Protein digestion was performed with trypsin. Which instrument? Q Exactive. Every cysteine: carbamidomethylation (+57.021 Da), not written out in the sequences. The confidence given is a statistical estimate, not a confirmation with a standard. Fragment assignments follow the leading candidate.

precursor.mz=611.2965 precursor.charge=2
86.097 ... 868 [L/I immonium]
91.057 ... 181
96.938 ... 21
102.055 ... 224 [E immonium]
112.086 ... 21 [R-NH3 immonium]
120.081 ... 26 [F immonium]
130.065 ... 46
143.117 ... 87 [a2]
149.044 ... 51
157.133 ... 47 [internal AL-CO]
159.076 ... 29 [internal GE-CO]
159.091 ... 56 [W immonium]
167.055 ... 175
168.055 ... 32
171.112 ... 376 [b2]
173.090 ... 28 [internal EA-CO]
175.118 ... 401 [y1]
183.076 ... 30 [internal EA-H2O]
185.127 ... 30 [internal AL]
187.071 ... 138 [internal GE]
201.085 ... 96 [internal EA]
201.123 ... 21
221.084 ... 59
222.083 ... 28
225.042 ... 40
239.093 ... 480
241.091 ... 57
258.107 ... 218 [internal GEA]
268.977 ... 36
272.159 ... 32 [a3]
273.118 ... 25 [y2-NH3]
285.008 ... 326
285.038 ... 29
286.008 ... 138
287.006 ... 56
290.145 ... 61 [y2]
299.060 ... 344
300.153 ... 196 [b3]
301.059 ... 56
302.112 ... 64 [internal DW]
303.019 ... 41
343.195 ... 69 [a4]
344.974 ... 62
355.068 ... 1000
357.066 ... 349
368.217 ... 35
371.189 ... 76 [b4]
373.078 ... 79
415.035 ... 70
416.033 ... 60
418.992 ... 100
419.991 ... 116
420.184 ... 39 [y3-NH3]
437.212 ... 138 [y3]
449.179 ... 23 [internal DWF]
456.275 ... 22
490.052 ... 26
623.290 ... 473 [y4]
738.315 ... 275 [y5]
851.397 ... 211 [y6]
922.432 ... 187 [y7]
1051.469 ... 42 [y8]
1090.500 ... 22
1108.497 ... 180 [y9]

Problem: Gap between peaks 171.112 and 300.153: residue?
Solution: The residue matching the gap of 129.041 is glutamate (E), residue mass 129.043.

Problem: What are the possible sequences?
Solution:
1. LGEALDWFDR 99%

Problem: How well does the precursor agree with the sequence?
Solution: We calculate m/z 611.2986, so the error is -3.4 ppm.

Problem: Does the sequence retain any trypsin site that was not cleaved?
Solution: Missed cleavages: none.

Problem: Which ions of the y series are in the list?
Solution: y1, y2, y3, y4, y5, y6, y7, y8 and y9.

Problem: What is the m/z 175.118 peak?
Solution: The ion observed at m/z 175.118 is y1. It represents the last residue (R), charge 1+.